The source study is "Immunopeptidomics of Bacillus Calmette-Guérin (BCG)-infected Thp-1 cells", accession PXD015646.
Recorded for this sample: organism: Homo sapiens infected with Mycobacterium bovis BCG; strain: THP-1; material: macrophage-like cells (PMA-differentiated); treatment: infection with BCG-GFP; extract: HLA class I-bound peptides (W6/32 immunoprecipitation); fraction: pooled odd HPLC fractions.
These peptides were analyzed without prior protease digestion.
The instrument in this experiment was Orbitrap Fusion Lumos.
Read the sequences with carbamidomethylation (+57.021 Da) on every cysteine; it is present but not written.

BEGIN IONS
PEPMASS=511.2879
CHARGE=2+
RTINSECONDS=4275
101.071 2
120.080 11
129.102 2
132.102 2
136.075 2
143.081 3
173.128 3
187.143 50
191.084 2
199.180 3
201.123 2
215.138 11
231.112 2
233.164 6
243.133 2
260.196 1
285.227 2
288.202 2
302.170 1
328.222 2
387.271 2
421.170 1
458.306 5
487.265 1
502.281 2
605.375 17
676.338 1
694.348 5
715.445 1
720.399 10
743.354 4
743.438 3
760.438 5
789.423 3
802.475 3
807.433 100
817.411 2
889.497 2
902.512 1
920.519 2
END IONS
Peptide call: TLSDFAVRL - 0.99
PTMs: none; Theoretical neutral mass: 1020.5604 Da; Explained intensity: 80%; From protein: Neurobeachin-like protein 2 (NBEAL2, Q6ZNJ1); Location: 1031-1039; Precursor neutral mass: 1020.561 Da; Stretches of unproven order: none
Peak identities: 120.080: immonium F; 132.102: y1; 173.128: LS-CO internal; 187.143: a2; 201.123: LS internal; 215.138: b2; 288.202: y2; 302.170: b3; 387.271: y3; 421.170: SDFA internal; 458.306: y4; 502.281: prec-H2O++; 605.375: y5; 720.399: y6; 789.423: y7-H2O; 807.433: y7; 902.512: y8-H2O; 920.519: y8